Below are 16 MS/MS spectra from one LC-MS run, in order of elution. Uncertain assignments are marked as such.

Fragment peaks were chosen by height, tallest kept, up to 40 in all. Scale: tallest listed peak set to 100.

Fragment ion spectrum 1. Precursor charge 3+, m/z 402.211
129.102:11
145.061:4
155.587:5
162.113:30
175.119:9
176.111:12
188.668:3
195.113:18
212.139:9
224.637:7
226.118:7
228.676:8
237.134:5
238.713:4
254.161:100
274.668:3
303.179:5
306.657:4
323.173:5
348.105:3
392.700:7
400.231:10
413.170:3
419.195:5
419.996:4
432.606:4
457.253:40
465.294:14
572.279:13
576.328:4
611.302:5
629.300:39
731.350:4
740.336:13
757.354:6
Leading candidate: RPPPQGDGPQR
Confidence in the match: very strong
Elemental formula: C50H81N19O16 | Theoretical neutral mass: 1203.6109 Da | Bond coverage: 9 of 10 | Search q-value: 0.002
Peak assignments:
129.102:11 <?>
145.061:4 <?>
155.587:5 <?>
162.113:30 <?>
175.119:9 <y1>
176.111:12 <b3²⁺>
188.668:3 <?>
195.113:18 <PP internal>
212.139:9 <?>
224.637:7 <b4²⁺>
226.118:7 <PQ internal>
228.676:8 <?>
237.134:5 <b2-NH3>
238.713:4 <?>
254.161:100 <b2>
274.668:3 <?>
303.179:5 <y2>
306.657:4 <?>
323.173:5 <PPQ internal>
348.105:3 <?>
392.700:7 <?>
400.231:10 <y3>
413.170:3 <?>
419.195:5 <y8-NH3²⁺>
419.996:4 <?>
432.606:4 <?>
457.253:40 <y4>
465.294:14 <?>
572.279:13 <y5>
576.328:4 <b5>
611.302:5 <?>
629.300:39 <y6>
731.350:4 <b7-NH3>
740.336:13 <y7-NH3>
757.354:6 <y7>

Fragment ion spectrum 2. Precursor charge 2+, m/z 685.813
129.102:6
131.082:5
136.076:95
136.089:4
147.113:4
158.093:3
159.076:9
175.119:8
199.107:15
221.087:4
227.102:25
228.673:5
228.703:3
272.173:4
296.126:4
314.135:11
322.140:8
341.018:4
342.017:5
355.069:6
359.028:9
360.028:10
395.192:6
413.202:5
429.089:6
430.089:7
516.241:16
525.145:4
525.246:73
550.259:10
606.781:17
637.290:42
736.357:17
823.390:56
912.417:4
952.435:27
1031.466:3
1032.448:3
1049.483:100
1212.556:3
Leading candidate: SAYPESVSSSNSR
Confidence in the match: very strong
Elemental formula: C55H87N17O24 | Theoretical neutral mass: 1369.6110 Da | Bond coverage: 8 of 12 | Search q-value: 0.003
Peak assignments:
129.102:6 <?>
131.082:5 <a2>
136.076:95 <immonium Y>
136.089:4 <?>
147.113:4 <?>
158.093:3 <y1-NH3>
159.076:9 <b2>
175.119:8 <y1>
199.107:15 <PE-CO internal>
221.087:4 <?>
227.102:25 <PE internal>
228.673:5 <?>
228.703:3 <?>
272.173:4 <?>
296.126:4 <PES-H2O internal>
314.135:11 <PES internal>
322.140:8 <b3>
341.018:4 <?>
342.017:5 <?>
355.069:6 <?>
359.028:9 <?>
360.028:10 <?>
395.192:6 <?>
413.202:5 <PESV internal>
429.089:6 <?>
430.089:7 <?>
516.241:16 <y10-H2O²⁺>
525.145:4 <?>
525.246:73 <y10²⁺>
550.259:10 <y5>
606.781:17 <y11²⁺>
637.290:42 <y6>
736.357:17 <y7>
823.390:56 <y8>
912.417:4 <?>
952.435:27 <y9>
1031.466:3 <y10-H2O>
1032.448:3 <y10-NH3>
1049.483:100 <y10>
1212.556:3 <y11>

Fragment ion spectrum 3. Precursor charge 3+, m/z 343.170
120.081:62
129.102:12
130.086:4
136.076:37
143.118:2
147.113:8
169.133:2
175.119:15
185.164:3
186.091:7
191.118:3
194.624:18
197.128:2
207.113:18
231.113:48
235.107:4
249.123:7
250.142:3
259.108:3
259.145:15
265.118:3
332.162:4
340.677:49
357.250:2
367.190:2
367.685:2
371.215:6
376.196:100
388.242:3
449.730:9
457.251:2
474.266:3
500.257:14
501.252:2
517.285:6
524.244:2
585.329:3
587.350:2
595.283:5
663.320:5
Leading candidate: EFAYEGRR
Confidence in the match: very strong
Elemental formula: C45H66N14O14 | Theoretical neutral mass: 1026.4883 Da | Bond coverage: 6 of 7 | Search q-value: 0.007
Peak assignments:
120.081:62 <immonium F>
129.102:12 <?>
130.086:4 <?>
136.076:37 <immonium Y>
143.118:2 <?>
147.113:8 <?>
169.133:2 <?>
175.119:15 <y1>
185.164:3 <?>
186.091:7 <?>
191.118:3 <?>
194.624:18 <y3²⁺>
197.128:2 <?>
207.113:18 <AY-CO internal>
231.113:48 <?>
235.107:4 <AY internal>
249.123:7 <a2>
250.142:3 <y4-H2O²⁺>
259.108:3 <b2-H2O>
259.145:15 <y4²⁺>
265.118:3 <?>
332.162:4 <y5-NH3²⁺>
340.677:49 <y5²⁺>
357.250:2 <?>
367.190:2 <y6-H2O²⁺>
367.685:2 <y6-NH3²⁺>
371.215:6 <y3-NH3>
376.196:100 <y6²⁺>
388.242:3 <y3>
449.730:9 <y7²⁺>
457.251:2 <?>
474.266:3 <?>
500.257:14 <y4-NH3>
501.252:2 <?>
517.285:6 <y4>
524.244:2 <?>
585.329:3 <?>
587.350:2 <?>
595.283:5 <?>
663.320:5 <y5-NH3>

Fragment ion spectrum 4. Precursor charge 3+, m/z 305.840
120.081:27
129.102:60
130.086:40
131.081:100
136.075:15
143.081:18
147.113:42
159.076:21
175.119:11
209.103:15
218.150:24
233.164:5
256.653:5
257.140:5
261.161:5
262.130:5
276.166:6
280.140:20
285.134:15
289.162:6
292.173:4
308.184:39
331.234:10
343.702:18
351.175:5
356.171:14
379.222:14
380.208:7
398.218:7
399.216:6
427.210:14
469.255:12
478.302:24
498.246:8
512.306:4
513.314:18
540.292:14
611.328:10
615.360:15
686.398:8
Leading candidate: SAAAHFLAK
Confidence in the match: very strong
Elemental formula: C42H66N12O11 | Theoretical neutral mass: 914.4974 Da | Bond coverage: 7 of 8 | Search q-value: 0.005
Peak assignments:
120.081:27 <immonium F>
129.102:60 <y1-H2O>
130.086:40 <y1-NH3>
131.081:100 <a2>
136.075:15 <?>
143.081:18 <AA internal>
147.113:42 <y1>
159.076:21 <b2>
175.119:11 <?>
209.103:15 <AH internal>
218.150:24 <y2>
233.164:5 <FL-CO internal>
256.653:5 <?>
257.140:5 <HF-CO internal>
261.161:5 <FL internal>
262.130:5 <?>
276.166:6 <?>
280.140:20 <AAH internal>
285.134:15 <HF internal>
289.162:6 <?>
292.173:4 <?>
308.184:39 <y5²⁺>
331.234:10 <y3>
343.702:18 <y6²⁺>
351.175:5 <AAAH internal>
356.171:14 <AHF internal>
379.222:14 <y7²⁺>
380.208:7 <?>
398.218:7 <HFL internal>
399.216:6 <?>
427.210:14 <AAHF internal>
469.255:12 <AHFL internal>
478.302:24 <y4>
498.246:8 <?>
512.306:4 <?>
513.314:18 <?>
540.292:14 <?>
611.328:10 <?>
615.360:15 <y5>
686.398:8 <y6>

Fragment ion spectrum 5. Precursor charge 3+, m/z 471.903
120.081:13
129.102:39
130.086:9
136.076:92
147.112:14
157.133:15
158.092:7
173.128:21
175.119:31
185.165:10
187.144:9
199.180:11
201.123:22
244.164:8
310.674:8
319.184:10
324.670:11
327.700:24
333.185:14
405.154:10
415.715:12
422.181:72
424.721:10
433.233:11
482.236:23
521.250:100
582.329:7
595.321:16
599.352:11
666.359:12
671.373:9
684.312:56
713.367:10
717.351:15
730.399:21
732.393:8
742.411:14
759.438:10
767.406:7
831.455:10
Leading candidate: KKDLNMYVSC(+57.02)R
Confidence in the match: very strong
Elemental formula: C59H100N18O18S2 | Theoretical neutral mass: 1412.6904 Da | Bond coverage: 6 of 10 | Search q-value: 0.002
Peak assignments:
120.081:13 <?>
129.102:39 <b2²⁺>
130.086:9 <?>
136.076:92 <immonium Y>
147.112:14 <?>
157.133:15 <?>
158.092:7 <y1-NH3>
173.128:21 <?>
175.119:31 <y1>
185.165:10 <?>
187.144:9 <?>
199.180:11 <?>
201.123:22 <?>
244.164:8 <?>
310.674:8 <?>
319.184:10 <?>
324.670:11 <?>
327.700:24 <?>
333.185:14 <?>
405.154:10 <y3-NH3>
415.715:12 <?>
422.181:72 <y3>
424.721:10 <?>
433.233:11 <?>
482.236:23 <?>
521.250:100 <y4>
582.329:7 <b5-NH3>
595.321:16 <?>
599.352:11 <b5>
666.359:12 <?>
671.373:9 <?>
684.312:56 <y5>
713.367:10 <b6-NH3>
717.351:15 <?>
730.399:21 <?>
732.393:8 <?>
742.411:14 <?>
759.438:10 <?>
767.406:7 <?>
831.455:10 <?>

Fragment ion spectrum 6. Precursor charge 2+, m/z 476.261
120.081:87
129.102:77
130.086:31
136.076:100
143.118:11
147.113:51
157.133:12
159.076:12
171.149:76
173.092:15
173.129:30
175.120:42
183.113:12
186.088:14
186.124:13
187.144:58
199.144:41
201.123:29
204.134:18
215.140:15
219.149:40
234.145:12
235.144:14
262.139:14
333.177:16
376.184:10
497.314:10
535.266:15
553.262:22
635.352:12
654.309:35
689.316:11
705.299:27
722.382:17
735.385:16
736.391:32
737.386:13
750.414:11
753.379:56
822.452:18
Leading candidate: VVVTGYADK
Confidence in the match: strong
Elemental formula: C43H70N10O14 | Theoretical neutral mass: 950.5073 Da | Bond coverage: 6 of 8 | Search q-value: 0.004
Peak assignments:
120.081:87 <?>
129.102:77 <y1-H2O>
130.086:31 <y1-NH3>
136.076:100 <immonium Y>
143.118:11 <?>
147.113:51 <y1>
157.133:12 <?>
159.076:12 <?>
171.149:76 <a2>
173.092:15 <?>
173.129:30 <?>
175.120:42 <?>
183.113:12 <?>
186.088:14 <?>
186.124:13 <?>
187.144:58 <?>
199.144:41 <b2>
201.123:29 <?>
204.134:18 <?>
215.140:15 <?>
219.149:40 <?>
234.145:12 <?>
235.144:14 <?>
262.139:14 <y2>
333.177:16 <y3>
376.184:10 <?>
497.314:10 <?>
535.266:15 <?>
553.262:22 <y5>
635.352:12 <?>
654.309:35 <y6>
689.316:11 <?>
705.299:27 <?>
722.382:17 <?>
735.385:16 <?>
736.391:32 <?>
737.386:13 <?>
750.414:11 <?>
753.379:56 <y7>
822.452:18 <?>

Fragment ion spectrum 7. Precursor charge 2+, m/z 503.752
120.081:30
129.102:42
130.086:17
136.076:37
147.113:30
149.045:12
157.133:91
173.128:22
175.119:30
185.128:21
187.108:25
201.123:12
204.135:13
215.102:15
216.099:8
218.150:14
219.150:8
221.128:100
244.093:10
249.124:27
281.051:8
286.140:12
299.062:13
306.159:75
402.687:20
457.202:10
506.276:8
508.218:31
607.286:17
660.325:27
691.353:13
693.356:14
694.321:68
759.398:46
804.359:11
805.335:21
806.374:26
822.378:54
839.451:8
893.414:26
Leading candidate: LSDGQIMSR
Confidence in the match: strong
Elemental formula: C40H71N13O15S | Theoretical neutral mass: 1005.4913 Da | Bond coverage: 5 of 8 | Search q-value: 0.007
Peak assignments:
120.081:30 <?>
129.102:42 <?>
130.086:17 <?>
136.076:37 <?>
147.113:30 <?>
149.045:12 <?>
157.133:91 <?>
173.128:22 <a2>
175.119:30 <y1>
185.128:21 <?>
187.108:25 <?>
201.123:12 <b2>
204.135:13 <?>
215.102:15 <?>
216.099:8 <?>
218.150:14 <?>
219.150:8 <?>
221.128:100 <?>
244.093:10 <?>
249.124:27 <?>
281.051:8 <?>
286.140:12 <?>
299.062:13 <?>
306.159:75 <?>
402.687:20 <?>
457.202:10 <?>
506.276:8 <y4>
508.218:31 <?>
607.286:17 <?>
660.325:27 <?>
691.353:13 <y6>
693.356:14 <?>
694.321:68 <?>
759.398:46 <?>
804.359:11 <?>
805.335:21 <?>
806.374:26 <y7>
822.378:54 <?>
839.451:8 <?>
893.414:26 <y8>

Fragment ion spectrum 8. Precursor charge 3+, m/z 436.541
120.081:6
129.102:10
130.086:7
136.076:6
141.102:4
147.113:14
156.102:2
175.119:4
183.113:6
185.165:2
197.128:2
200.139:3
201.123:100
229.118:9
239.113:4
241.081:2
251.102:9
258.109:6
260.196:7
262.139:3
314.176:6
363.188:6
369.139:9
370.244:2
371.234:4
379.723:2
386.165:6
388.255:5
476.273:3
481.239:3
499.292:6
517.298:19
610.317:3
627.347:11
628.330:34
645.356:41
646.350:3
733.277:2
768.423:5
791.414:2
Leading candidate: DYTHTDVITDK
Confidence in the match: strong
Elemental formula: C56H86N14O22 | Theoretical neutral mass: 1306.6041 Da | Bond coverage: 6 of 10 | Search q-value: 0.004
Peak assignments:
120.081:6 <?>
129.102:10 <y1-H2O>
130.086:7 <y1-NH3>
136.076:6 <immonium Y>
141.102:4 <?>
147.113:14 <y1>
156.102:2 <?>
175.119:4 <?>
183.113:6 <?>
185.165:2 <?>
197.128:2 <?>
200.139:3 <?>
201.123:100 <?>
229.118:9 <?>
239.113:4 <?>
241.081:2 <?>
251.102:9 <a2>
258.109:6 <?>
260.196:7 <?>
262.139:3 <y2>
314.176:6 <?>
363.188:6 <y3>
369.139:9 <?>
370.244:2 <?>
371.234:4 <?>
379.723:2 <?>
386.165:6 <?>
388.255:5 <?>
476.273:3 <y4>
481.239:3 <?>
499.292:6 <?>
517.298:19 <?>
610.317:3 <?>
627.347:11 <?>
628.330:34 <?>
645.356:41 <?>
646.350:3 <?>
733.277:2 <b6>
768.423:5 <?>
791.414:2 <y7>

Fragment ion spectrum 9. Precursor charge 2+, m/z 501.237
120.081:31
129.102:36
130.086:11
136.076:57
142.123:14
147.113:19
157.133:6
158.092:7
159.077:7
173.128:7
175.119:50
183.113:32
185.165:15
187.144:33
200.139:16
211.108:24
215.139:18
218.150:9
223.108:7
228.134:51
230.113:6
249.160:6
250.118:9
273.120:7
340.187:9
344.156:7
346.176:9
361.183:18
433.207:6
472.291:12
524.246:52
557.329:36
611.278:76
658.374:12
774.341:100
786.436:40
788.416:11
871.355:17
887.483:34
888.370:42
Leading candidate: LNYSYADR
Confidence in the match: very strong
Elemental formula: C44H64N12O15 | Theoretical neutral mass: 1000.4614 Da | Bond coverage: 5 of 7 | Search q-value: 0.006
Peak assignments:
120.081:31 <?>
129.102:36 <?>
130.086:11 <?>
136.076:57 <immonium Y>
142.123:14 <?>
147.113:19 <?>
157.133:6 <?>
158.092:7 <y1-NH3>
159.077:7 <?>
173.128:7 <?>
175.119:50 <y1>
183.113:32 <?>
185.165:15 <?>
187.144:33 <?>
200.139:16 <a2>
211.108:24 <b2-NH3>
215.139:18 <?>
218.150:9 <?>
223.108:7 <?>
228.134:51 <b2>
230.113:6 <?>
249.160:6 <?>
250.118:9 <?>
273.120:7 <y2-NH3>
340.187:9 <?>
344.156:7 <y3-NH3>
346.176:9 <?>
361.183:18 <y3>
433.207:6 <?>
472.291:12 <?>
524.246:52 <y4>
557.329:36 <?>
611.278:76 <y5>
658.374:12 <?>
774.341:100 <y6>
786.436:40 <?>
788.416:11 <?>
871.355:17 <y7-NH3>
887.483:34 <?>
888.370:42 <?>

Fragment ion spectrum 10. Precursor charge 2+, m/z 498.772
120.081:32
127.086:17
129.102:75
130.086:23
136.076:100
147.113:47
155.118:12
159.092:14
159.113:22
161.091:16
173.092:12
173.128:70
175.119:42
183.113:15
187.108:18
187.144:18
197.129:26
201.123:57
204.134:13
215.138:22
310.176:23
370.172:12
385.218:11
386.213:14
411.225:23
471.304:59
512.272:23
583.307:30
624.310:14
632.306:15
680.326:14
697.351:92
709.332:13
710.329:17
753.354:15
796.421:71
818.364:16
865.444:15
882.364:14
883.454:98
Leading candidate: LSVNATTYK
Confidence in the match: very strong
Elemental formula: C44H73N11O15 | Theoretical neutral mass: 995.5288 Da | Bond coverage: 8 of 8 | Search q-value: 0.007
Peak assignments:
120.081:32 <?>
127.086:17 <?>
129.102:75 <y1-H2O>
130.086:23 <y1-NH3>
136.076:100 <immonium Y>
147.113:47 <y1>
155.118:12 <?>
159.092:14 <?>
159.113:22 <SV-CO internal>
161.091:16 <?>
173.092:12 <AT internal>
173.128:70 <a2>
175.119:42 <?>
183.113:15 <b2-H2O>
187.108:18 <SV internal>
187.144:18 <?>
197.129:26 <?>
201.123:57 <b2>
204.134:13 <?>
215.138:22 <?>
310.176:23 <y2>
370.172:12 <?>
385.218:11 <?>
386.213:14 <?>
411.225:23 <y3>
471.304:59 <?>
512.272:23 <y4>
583.307:30 <y5>
624.310:14 <?>
632.306:15 <?>
680.326:14 <y6-NH3>
697.351:92 <y6>
709.332:13 <?>
710.329:17 <?>
753.354:15 <?>
796.421:71 <y7>
818.364:16 <?>
865.444:15 <y8-H2O>
882.364:14 <?>
883.454:98 <y8>

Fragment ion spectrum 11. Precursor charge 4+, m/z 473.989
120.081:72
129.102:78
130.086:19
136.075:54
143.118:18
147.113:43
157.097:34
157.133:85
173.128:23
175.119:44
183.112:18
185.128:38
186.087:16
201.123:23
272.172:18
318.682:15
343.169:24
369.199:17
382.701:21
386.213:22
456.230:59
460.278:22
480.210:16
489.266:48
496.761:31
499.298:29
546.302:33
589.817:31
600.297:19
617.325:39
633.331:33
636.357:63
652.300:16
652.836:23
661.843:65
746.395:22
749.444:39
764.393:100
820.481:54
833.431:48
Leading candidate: KVDDGHIININSMSGHR
Confidence in the match: strong
Elemental formula: C78H129N27O26S | Theoretical neutral mass: 1891.9323 Da | Bond coverage: 5 of 16 | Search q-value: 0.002
Peak assignments:
120.081:72 <?>
129.102:78 <?>
130.086:19 <?>
136.075:54 <?>
143.118:18 <?>
147.113:43 <?>
157.097:34 <?>
157.133:85 <?>
173.128:23 <?>
175.119:44 <y1>
183.112:18 <?>
185.128:38 <?>
186.087:16 <?>
201.123:23 <?>
272.172:18 <?>
318.682:15 <?>
343.169:24 <?>
369.199:17 <y3>
382.701:21 <?>
386.213:22 <?>
456.230:59 <y4>
460.278:22 <?>
480.210:16 <?>
489.266:48 <?>
496.761:31 <b9²⁺>
499.298:29 <?>
546.302:33 <?>
589.817:31 <?>
600.297:19 <?>
617.325:39 <?>
633.331:33 <?>
636.357:63 <?>
652.300:16 <b6>
652.836:23 <?>
661.843:65 <?>
746.395:22 <?>
749.444:39 <?>
764.393:100 <?>
820.481:54 <?>
833.431:48 <?>
Probably co-isolated: VGSSGDVALHINPR, charge 3, m/z 474.59; its peaks: b2 157.097, y2 272.172, y3 386.213, y4 499.298, y5 636.357, y6 749.444, y7 820.481

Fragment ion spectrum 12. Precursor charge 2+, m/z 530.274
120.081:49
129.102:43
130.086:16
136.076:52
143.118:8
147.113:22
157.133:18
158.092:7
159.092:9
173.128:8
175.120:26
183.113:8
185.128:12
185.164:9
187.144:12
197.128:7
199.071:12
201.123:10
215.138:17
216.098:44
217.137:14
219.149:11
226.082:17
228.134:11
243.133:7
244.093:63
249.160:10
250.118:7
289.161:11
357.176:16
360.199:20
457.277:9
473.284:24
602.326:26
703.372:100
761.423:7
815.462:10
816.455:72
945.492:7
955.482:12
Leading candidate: NEITELAGGR
Confidence in the match: very strong
Elemental formula: C43H74N14O17 | Theoretical neutral mass: 1058.5356 Da | Bond coverage: 8 of 9 | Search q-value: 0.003
Peak assignments:
120.081:49 <?>
129.102:43 <?>
130.086:16 <?>
136.076:52 <?>
143.118:8 <?>
147.113:22 <?>
157.133:18 <LA-CO internal>
158.092:7 <y1-NH3>
159.092:9 <?>
173.128:8 <?>
175.120:26 <y1>
183.113:8 <?>
185.128:12 <LA internal>
185.164:9 <?>
187.144:12 <IT-CO internal>
197.128:7 <IT-H2O internal>
199.071:12 <?>
201.123:10 <?>
215.138:17 <IT internal>
216.098:44 <a2>
217.137:14 <?>
219.149:11 <?>
226.082:17 <b2-H2O>
228.134:11 <?>
243.133:7 <EI internal>
244.093:63 <b2>
249.160:10 <?>
250.118:7 <?>
289.161:11 <y3>
357.176:16 <b3>
360.199:20 <y4>
457.277:9 <?>
473.284:24 <y5>
602.326:26 <y6>
703.372:100 <y7>
761.423:7 <?>
815.462:10 <?>
816.455:72 <y8>
945.492:7 <y9>
955.482:12 <?>

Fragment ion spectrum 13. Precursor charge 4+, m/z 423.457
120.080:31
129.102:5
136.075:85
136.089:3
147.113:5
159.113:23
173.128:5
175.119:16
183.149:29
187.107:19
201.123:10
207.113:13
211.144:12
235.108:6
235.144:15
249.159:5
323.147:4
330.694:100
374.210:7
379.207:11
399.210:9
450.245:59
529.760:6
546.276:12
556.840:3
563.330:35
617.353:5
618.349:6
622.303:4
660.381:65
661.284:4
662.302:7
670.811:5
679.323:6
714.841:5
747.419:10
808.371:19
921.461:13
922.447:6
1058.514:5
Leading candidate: VYANGQHLFDFSHR
Confidence in the match: very strong
Elemental formula: C77H107N23O21 | Theoretical neutral mass: 1689.8012 Da | Bond coverage: 9 of 13 | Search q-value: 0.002
Peak assignments:
120.080:31 <immonium F>
129.102:5 <?>
136.075:85 <immonium Y>
136.089:3 <?>
147.113:5 <?>
159.113:23 <?>
173.128:5 <?>
175.119:16 <y1>
183.149:29 <?>
187.107:19 <?>
201.123:10 <?>
207.113:13 <?>
211.144:12 <?>
235.108:6 <?>
235.144:15 <a2>
249.159:5 <?>
323.147:4 <GQH internal>
330.694:100 <?>
374.210:7 <?>
379.207:11 <QHL internal>
399.210:9 <y3>
450.245:59 <?>
529.760:6 <y8²⁺>
546.276:12 <y4>
556.840:3 <?>
563.330:35 <?>
617.353:5 <?>
618.349:6 <?>
622.303:4 <y10²⁺>
660.381:65 <?>
661.284:4 <?>
662.302:7 <?>
670.811:5 <y11-NH3²⁺>
679.323:6 <y11²⁺>
714.841:5 <y12²⁺>
747.419:10 <?>
808.371:19 <y6>
921.461:13 <y7>
922.447:6 <?>
1058.514:5 <y8>

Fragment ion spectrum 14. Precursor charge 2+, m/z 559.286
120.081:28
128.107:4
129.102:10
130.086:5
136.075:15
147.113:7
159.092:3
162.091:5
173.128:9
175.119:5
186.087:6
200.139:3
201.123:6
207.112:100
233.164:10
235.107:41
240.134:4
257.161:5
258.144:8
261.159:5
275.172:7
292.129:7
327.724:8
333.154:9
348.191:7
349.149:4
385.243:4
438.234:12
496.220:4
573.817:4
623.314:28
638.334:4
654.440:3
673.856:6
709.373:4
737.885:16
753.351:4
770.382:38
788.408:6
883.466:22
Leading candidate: SFLFGQYQK
Confidence in the match: strong
Elemental formula: C54H76N12O14 | Theoretical neutral mass: 1116.5604 Da | Bond coverage: 6 of 8 | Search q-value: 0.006
Peak assignments:
120.081:28 <immonium F>
128.107:4 <?>
129.102:10 <y1-H2O>
130.086:5 <y1-NH3>
136.075:15 <immonium Y>
147.113:7 <y1>
159.092:3 <?>
162.091:5 <?>
173.128:9 <?>
175.119:5 <?>
186.087:6 <GQ internal>
200.139:3 <?>
201.123:6 <?>
207.112:100 <a2>
233.164:10 <FL-CO internal>
235.107:41 <b2>
240.134:4 <?>
257.161:5 <y2-H2O>
258.144:8 <y2-NH3>
261.159:5 <FL internal>
275.172:7 <y2>
292.129:7 <QY internal>
327.724:8 <?>
333.154:9 <FGQ internal>
348.191:7 <b3>
349.149:4 <GQY internal>
385.243:4 <?>
438.234:12 <y3>
496.220:4 <FGQY internal>
573.817:4 <?>
623.314:28 <y5>
638.334:4 <?>
654.440:3 <?>
673.856:6 <?>
709.373:4 <?>
737.885:16 <?>
753.351:4 <y6-NH3>
770.382:38 <y6>
788.408:6 <?>
883.466:22 <y7>

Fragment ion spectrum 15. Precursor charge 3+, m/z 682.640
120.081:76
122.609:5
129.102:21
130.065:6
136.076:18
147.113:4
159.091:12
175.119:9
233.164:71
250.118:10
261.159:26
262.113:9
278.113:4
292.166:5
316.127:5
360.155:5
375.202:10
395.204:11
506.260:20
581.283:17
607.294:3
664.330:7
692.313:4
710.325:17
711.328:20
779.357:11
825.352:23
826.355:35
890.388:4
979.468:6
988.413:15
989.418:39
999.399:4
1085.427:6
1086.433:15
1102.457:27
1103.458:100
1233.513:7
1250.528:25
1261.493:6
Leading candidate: YKWEWMGGTQDGTPFDK
Confidence in the match: strong
Elemental formula: C94H128N22O28S | Theoretical neutral mass: 2044.8989 Da | Bond coverage: 5 of 16 | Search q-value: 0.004
Peak assignments:
120.081:76 <immonium F>
122.609:5 <?>
129.102:21 <y1-H2O>
130.065:6 <?>
136.076:18 <immonium Y>
147.113:4 <y1>
159.091:12 <immonium W>
175.119:9 <?>
233.164:71 <?>
250.118:10 <?>
261.159:26 <?>
262.113:9 <?>
278.113:4 <?>
292.166:5 <b2>
316.127:5 <?>
360.155:5 <PFD internal>
375.202:10 <?>
395.204:11 <?>
506.260:20 <y4>
581.283:17 <?>
607.294:3 <?>
664.330:7 <y6>
692.313:4 <?>
710.325:17 <?>
711.328:20 <?>
779.357:11 <y7>
825.352:23 <?>
826.355:35 <?>
890.388:4 <y8-NH3>
979.468:6 <?>
988.413:15 <?>
989.418:39 <?>
999.399:4 <?>
1085.427:6 <?>
1086.433:15 <?>
1102.457:27 <?>
1103.458:100 <?>
1233.513:7 <?>
1250.528:25 <b10-NH3>
1261.493:6 <?>

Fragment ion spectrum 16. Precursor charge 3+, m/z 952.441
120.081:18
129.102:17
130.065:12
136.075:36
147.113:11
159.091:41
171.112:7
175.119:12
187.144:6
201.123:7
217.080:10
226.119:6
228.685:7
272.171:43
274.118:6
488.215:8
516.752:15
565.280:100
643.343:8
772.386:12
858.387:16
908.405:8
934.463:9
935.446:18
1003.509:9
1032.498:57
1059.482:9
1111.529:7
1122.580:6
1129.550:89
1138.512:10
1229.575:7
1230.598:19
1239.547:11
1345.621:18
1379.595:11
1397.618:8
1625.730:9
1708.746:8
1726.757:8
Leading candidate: no peptide assigned

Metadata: For digestion, trypsin was used. MS/MS on Q Exactive HF, fragmentation by HCD.